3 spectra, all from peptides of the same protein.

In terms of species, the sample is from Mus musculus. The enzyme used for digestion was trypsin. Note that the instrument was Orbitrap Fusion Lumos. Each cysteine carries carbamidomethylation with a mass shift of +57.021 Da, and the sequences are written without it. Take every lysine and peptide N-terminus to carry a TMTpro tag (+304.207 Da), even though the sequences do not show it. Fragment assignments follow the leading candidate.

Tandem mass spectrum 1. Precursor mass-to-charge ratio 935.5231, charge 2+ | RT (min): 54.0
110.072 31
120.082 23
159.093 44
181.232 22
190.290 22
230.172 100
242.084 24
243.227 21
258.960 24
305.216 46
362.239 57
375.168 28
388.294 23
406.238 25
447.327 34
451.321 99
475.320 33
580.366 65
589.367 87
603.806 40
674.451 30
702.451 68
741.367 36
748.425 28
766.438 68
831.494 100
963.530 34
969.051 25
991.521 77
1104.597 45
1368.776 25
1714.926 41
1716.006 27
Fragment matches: 159.09 [immonium W] | 305.22 [tag ion] | 362.24 [b1] | 447.33 [a2] | 451.32 [y1] | 475.32 [b2] | 580.37 [y2] | 589.37 [b3] | 674.45 [a4] | 702.45 [b4] | 748.43 [y3-18] | 766.44 [y3] | 831.49 [b5] | 963.53 [a6] | 991.52 [b6] | 1104.60 [b7]
Sequences that fit: {"GLNLECLWEK": "99%"}

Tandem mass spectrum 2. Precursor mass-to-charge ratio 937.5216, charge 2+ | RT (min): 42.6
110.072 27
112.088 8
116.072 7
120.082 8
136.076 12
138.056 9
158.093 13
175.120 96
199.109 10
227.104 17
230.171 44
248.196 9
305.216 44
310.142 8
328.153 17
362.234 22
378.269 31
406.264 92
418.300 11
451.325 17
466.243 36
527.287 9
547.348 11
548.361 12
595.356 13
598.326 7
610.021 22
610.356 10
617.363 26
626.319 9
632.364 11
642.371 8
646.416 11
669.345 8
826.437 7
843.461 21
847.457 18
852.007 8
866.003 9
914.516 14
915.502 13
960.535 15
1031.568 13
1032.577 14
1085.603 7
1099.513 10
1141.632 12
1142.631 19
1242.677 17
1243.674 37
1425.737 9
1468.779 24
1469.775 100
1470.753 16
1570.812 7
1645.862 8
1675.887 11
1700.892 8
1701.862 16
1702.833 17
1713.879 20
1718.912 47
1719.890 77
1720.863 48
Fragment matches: 112.09 [immonium R-17] | 158.09 [y1-17] | 175.12 [y1] | 305.22 [tag ion] | 310.14 [int(PET-18)] | 328.15 [int(PET)] | 378.27 [a1] | 406.26 [b1] | 617.36 [y5] | 632.36 [b3] | 669.35 [int(PETLLD)] | 826.44 [y7-17] | 843.46 [y7] | 847.46 [b6] | 960.54 [b7] | 1031.57 [b8] | 1032.58 [b8 iso1] | 1141.63 [y11] | 1242.68 [y12] | 1468.78 [y14]
Sequences that fit: {"TPETGGLAPETLLDR": "99%"}

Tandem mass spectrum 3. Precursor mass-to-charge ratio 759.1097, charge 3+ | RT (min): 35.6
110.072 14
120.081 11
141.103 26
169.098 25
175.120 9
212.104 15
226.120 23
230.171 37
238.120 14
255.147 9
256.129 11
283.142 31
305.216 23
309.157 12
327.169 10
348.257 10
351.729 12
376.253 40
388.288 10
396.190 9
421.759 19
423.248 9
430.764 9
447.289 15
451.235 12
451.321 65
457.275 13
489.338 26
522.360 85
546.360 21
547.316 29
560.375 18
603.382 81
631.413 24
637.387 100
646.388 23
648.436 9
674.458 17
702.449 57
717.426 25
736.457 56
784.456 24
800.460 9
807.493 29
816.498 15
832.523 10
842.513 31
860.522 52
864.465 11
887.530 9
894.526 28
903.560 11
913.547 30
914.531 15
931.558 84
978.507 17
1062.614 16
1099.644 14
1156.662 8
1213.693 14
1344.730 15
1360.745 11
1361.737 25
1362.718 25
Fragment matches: 141.10 [int(AP-28)] | 169.10 [int(AP)] | 212.10 [int(GGP)] | 226.12 [int(PAG)] | 238.12 [int(PAS-18)] | 256.13 [int(PAS)] | 283.14 [int(PAGG)] | 305.22 [tag ion] | 327.17 [int(GTAP)] | 348.26 [a1] | 376.25 [b1] | 451.24 [int(PAGGPA)] | 451.32 [y1] | 489.34 [b2] | 522.36 [y2] | 546.36 [b3] | 603.38 [b4] | 637.39 [y3] | 674.46 [a5] | 702.45 [b5] | 736.46 [y4] | 807.49 [y5] | 832.52 [a7] | 842.51 [b7-18] | 860.52 [b7] | 894.53 [y6] | 903.56 [a8] | 913.55 [b8-18] | 931.56 [b8] | 1062.61 [y8] | 1099.64 [b10] | 1156.66 [b11] | 1213.69 [b12]
Sequences that fit: {"ALGGVGTAPAGGPASAVDAK": "90%"}

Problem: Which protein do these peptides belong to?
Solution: Serine/threonine-protein kinase LMTK3 (Lmtk3, Q5XJV6).

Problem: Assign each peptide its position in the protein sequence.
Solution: GLNLECLWEK (474-483), TPETGGLAPETLLDR (1014-1028), ALGGVGTAPAGGPASAVDAK (1089-1108).

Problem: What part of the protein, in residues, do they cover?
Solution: 45 of the 1424 residues, or 3%.